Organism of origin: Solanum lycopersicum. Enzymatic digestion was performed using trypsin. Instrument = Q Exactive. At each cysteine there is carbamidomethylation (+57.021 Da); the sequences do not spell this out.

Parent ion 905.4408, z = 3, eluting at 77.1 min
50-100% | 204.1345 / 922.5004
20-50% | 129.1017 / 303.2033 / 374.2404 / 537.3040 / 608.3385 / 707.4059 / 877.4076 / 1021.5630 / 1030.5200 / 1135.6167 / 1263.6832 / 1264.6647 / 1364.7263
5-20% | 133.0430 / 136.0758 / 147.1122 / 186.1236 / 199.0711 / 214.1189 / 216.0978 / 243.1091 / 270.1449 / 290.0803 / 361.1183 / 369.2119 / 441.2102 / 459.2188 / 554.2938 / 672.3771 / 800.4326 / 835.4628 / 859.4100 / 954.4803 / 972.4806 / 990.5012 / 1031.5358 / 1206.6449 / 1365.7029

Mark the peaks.
- y9, 922.50
- y2, 204.13
- y4, 374.24
- y6, 608.34
- y11, 1135.62
- y7, 707.41
- y5, 537.30
- y3, 303.20
- y13, 1263.68
- y14, 1364.73
- b9, 877.41
- y10, 1021.56
- y1-H2O, 129.10
- b3-H2O, 270.14
- y12, 1206.64
- y8, 835.46
- internal CE, 290.08
- b10, 990.50
- y2-H2O, 186.12
- internal CEA, 361.12
- y1, 147.11
- internal SQ, 216.10
- imm(C(cam)), 133.04
- b10-H2O, 972.48
- internal GAN, 243.11
- imm(Y), 136.08
- b9-H2O, 859.41
- b6-H2O, 554.29
- b4-H2O, 369.21
- internal VN, 214.12

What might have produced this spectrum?
ISSVNAM(ox)SALCEATGANVSQVAYAVGK, confident

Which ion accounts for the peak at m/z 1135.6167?
Ion y11 is the peak at m/z 1135.6167: the last 11 residues (NVSQVAYAVGK), charge 1+.

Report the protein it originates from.
UDP-glucose 6-dehydrogenase (LOC101263958, A0A3Q7F9B8), residues 227 to 253; the same sequence is also encoded elsewhere (other genes: 1).